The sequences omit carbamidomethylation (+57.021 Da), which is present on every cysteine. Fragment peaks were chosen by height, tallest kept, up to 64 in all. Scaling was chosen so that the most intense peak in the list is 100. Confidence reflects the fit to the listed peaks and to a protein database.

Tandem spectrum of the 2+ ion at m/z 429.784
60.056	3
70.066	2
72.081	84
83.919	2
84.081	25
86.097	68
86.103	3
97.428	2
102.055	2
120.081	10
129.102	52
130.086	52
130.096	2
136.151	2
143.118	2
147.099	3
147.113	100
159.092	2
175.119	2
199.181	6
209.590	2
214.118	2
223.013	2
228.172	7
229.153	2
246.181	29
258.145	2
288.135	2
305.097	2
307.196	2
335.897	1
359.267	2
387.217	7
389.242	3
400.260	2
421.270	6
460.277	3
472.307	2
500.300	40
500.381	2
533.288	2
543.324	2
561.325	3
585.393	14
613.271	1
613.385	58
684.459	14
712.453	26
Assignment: RVMLLVK 75%
Peak assignments: 147.113 = y1, 246.181 = y2, 359.267 = y3, 387.217 = b3, 500.300 = b4, 613.385 = b5, 307.196 = b5++, 712.453 = b6, 129.102 = y1-H2O, 130.086 = y1-NH3, 228.172 = y2-H2O, 229.153 = y2-NH3, 472.307 = a4, 585.393 = a5, 684.459 = a6, 421.270 = p-NH3++, 72.081 = imm(V), 84.081 = imm(K-NH3), 86.097 = imm(L/I)

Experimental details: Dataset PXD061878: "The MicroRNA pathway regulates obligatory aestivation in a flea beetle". The sample analysed here came from Psylliodes chrysocephalus. Experimental condition: material: whole body, adult females (pool of 4). Protease used: trypsin. Acquired on Q Exactive with HCD.